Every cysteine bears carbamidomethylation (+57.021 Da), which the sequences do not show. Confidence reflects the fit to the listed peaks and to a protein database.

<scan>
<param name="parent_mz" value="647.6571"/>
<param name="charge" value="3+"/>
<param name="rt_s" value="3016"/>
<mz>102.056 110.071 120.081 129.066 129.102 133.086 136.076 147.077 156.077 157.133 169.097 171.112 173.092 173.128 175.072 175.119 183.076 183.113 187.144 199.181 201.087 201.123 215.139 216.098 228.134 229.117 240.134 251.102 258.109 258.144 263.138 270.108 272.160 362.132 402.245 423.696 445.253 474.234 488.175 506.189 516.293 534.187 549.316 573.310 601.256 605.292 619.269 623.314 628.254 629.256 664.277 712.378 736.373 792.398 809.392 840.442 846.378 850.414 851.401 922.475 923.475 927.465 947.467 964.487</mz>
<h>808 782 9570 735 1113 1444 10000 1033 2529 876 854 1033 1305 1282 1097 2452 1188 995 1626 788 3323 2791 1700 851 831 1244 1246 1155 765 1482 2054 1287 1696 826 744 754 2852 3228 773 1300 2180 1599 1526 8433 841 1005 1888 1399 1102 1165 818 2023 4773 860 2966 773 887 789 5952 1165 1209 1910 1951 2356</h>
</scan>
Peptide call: SSTSDSVVTLLDYGAGNVR (very strong)
Modified residues: none
Formula: C81H133N23O32
Theoretical neutral mass: 1939.9487 Da
Error: +0.4 ppm
Matched intensity: 50%
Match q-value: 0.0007
Peptide ends: one end was not made by the enzyme
Residues whose order the peaks leave open: T3-V7, V8-L10, G16-V18
Ion assignments:
136.076 → Y immonium
573.310 → y6
851.401 → y8
736.373 → y7
474.234 → y9-NH3^2
445.253 → y4
201.123 → int VT
175.119 → y1
964.487 → y9
516.293 → y5
947.467 → y9-NH3
927.465 → y18^2
215.139 → int TL
187.144 → int TL-CO
173.128 → int VT-CO
229.117 → int LD
175.072 → b2
147.077 → a2
183.113 → int VT-H2O
846.378 → b9-H2O
664.277 → b7
258.109 → b3-H2O
129.066 → int GA

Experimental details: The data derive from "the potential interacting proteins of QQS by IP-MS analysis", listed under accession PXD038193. Sample organism: Arabidopsis thaliana. The study looks for proteins that interact with QQS in Arabidopsis anthers at flower stages 12-15. Anthers from plants overexpressing tagged QQS (35S:QQS-Flag or 35S:QQS-GFP) and from wild type were immunoprecipitated with anti-FLAG or anti-GFP and analysed by MS. Wild type serves as the background control for each tag. Conditions of this sample: material: anthers; time: flower stage 12-15; genotype: QQS overexpression (35S:QQS-Flag); extract: anti-FLAG immunoprecipitation. Cleavage enzyme: trypsin. Note that the data were acquired on LTQ with HCD fragmentation.